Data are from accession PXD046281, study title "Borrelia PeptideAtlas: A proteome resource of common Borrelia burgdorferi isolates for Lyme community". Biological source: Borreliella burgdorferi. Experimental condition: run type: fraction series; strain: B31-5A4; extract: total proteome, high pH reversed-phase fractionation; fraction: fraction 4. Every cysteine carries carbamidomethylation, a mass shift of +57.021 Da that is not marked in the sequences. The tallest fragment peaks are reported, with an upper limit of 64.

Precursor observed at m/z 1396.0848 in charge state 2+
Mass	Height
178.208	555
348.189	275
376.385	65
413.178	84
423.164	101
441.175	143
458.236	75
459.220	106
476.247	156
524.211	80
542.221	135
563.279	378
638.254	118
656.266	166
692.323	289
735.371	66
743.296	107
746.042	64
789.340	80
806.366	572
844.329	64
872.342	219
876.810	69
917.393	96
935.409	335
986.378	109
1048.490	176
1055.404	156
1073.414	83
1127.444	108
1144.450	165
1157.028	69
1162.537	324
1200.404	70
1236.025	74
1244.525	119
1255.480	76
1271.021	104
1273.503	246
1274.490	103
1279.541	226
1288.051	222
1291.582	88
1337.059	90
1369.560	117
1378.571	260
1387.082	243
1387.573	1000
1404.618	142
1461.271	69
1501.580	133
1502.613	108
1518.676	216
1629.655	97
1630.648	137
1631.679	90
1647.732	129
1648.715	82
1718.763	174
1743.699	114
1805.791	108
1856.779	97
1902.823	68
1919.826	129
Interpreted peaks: 348.189 = y3 | 476.247 = y4 | 563.279 = y5 | 692.323 = y6 | 806.366 = y7 | 935.409 = y8 | 1048.490 = y9 | 1162.537 = y10 | 1518.676 = y13 | 1647.732 = y14 | 1718.763 = y15 | 1805.791 = y16 | 1919.826 = y17 | 1244.525 = y22(2+) | 1288.051 = y23(2+) | 441.175 = b4 | 542.221 = b5 | 656.266 = b6 | 743.296 = b7 | 872.342 = b8 | 986.378 = b9 | 1073.414 = b10 | 1144.450 = b11 | 1273.503 = b12 | 1501.580 = b14 | 1629.655 = b15 | 1743.699 = b16 | 1856.779 = b17 | 458.236 = y4-H2O | 459.220 = y4-NH3 | 789.340 = y7-NH3 | 917.393 = y8-H2O | 1902.823 = y17-NH3 | 1236.025 = y22-NH3(2+) | 1337.059 = y24-NH3(2+) | 423.164 = b4-H2O | 524.211 = b5-H2O | 638.254 = b6-H2O | 1055.404 = b10-H2O | 1255.480 = b12-H2O | 1271.021 = b23-NH3(2+) | 413.178 = a4 | 1387.082 = p-H2O(2+) | 1274.490 = b12 M+1 | 1630.648 = b15 M+1 | 1631.679 = b15 M+2 | 1648.715 = y14 M+1
Best hit: TN(+0.98)SHTNSENSAENNQNLENESQNSK (99%)
Modifications: deamidation on N2
Chemical formula: C106H167N37O52
Calculated monoisotopic mass: 2790.1561 Da
Precursor mass error: -0.4 ppm
Measured neutral mass: 2790.155 Da
Order not fixed by the main ion series: T1-N2, N23-K25